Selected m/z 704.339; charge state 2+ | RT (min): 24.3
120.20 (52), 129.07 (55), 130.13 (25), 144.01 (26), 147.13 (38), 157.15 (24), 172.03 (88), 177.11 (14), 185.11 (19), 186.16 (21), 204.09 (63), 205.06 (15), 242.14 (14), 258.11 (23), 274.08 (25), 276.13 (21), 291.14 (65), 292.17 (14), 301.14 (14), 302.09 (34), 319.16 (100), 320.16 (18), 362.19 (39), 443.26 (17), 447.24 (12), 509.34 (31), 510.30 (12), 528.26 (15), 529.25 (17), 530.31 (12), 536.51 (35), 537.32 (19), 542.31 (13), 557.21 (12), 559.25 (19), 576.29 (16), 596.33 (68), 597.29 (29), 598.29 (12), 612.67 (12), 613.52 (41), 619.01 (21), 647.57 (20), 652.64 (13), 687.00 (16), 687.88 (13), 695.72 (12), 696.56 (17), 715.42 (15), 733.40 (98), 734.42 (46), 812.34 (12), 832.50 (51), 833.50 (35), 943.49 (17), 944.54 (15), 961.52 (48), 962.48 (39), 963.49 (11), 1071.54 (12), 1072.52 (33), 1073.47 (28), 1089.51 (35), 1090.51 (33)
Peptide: NGFQEVHSFASGK [almost certain, 99%]
Explained intensity: 65%
Peaks accounted for:
m/z 120.20: immonium F
m/z 129.07: y1-18
m/z 144.01: a2
m/z 147.13: y1
m/z 172.03: b2
m/z 186.16: y2-18
m/z 204.09: y2
m/z 291.14: a3 or y3
m/z 301.14: b3-18
m/z 302.09: b3-17
m/z 319.16: b3
m/z 362.19: y4
m/z 447.24: b4
m/z 509.34: y5
m/z 510.30: y5 iso1
m/z 559.25: b5-17
m/z 576.29: b5
m/z 596.33: y6
m/z 597.29: y6 iso1
m/z 619.01: y11(2+)
m/z 647.57: y12(2+)
m/z 715.42: y7-18
m/z 733.40: y7
m/z 734.42: y7 iso1
m/z 812.34: b7
m/z 832.50: y8
m/z 833.50: y8 iso1
m/z 943.49: y9-18
m/z 961.52: y9
m/z 1071.54: y10-18
m/z 1089.51: y10

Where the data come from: The sample was prepared from Sus scrofa domesticus. Conditions of this sample: strain: Yorkshire; material: seminal plasma extracellular vesicles; extract: ultracentrifugation-isolated vesicles, urea lysis, FASP trypsin digest. Enzyme: trypsin. Which instrument and fragmentation? Orbitrap Fusion and HCD. Fragment m/z values are accurate only to about 0.5.